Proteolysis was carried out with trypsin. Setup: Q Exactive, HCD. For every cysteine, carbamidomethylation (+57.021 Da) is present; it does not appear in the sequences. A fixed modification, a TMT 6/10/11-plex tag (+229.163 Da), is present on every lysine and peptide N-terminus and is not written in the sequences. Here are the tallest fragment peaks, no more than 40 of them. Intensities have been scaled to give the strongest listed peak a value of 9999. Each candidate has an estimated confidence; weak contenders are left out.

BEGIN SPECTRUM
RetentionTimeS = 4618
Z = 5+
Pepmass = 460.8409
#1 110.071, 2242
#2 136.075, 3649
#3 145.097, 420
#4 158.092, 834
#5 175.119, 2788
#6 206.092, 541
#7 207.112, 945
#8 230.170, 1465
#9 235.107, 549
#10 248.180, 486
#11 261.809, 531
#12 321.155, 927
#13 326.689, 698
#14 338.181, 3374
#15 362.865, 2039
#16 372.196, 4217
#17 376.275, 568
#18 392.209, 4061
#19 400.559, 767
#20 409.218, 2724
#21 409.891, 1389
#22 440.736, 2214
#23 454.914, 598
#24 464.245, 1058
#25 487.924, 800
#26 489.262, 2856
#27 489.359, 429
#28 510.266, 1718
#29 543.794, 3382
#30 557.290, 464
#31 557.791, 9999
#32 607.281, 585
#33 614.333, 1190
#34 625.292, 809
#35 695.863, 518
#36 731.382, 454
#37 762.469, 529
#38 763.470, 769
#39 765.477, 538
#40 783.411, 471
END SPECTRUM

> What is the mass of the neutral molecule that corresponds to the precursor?
2299.168 Da, which is the difference m/z − 1.00728 multiplied by 5.

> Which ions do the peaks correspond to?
[(110.071, "imm H"), (136.075, "imm Y"), (158.092, "y1-NH3+"), (175.119, "y1+"), (207.112, "int. YA-CO"), (230.170, "intact tag"), (235.107, "int. YA"), (261.809, "b4+++"), (321.155, "y2-NH3+"), (326.689, "b3++"), (338.181, "y2+"), (372.196, "b7+++"), (392.209, "b4++"), (409.218, "y3+"), (409.891, "b8+++"), (440.736, "b5++"), (464.245, "b9+++"), (487.924, "b10+++"), (489.262, "b6++"), (510.266, "y4+"), (557.791, "b7++"), (607.281, "y5-H2O+"), (614.333, "b8++"), (625.292, "y5+"), (695.863, "b9++"), (731.382, "b10++"), (783.411, "b4+")]

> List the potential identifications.
RHEMPPHIYAITDTAYR
How sure: 99%

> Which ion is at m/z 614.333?
At m/z 614.333: b8++, corresponding to the first 8 residues (RHEMPPHI), charge 2+.

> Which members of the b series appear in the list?
b3, b4, b5, b6, b7, b8, b9 and b10.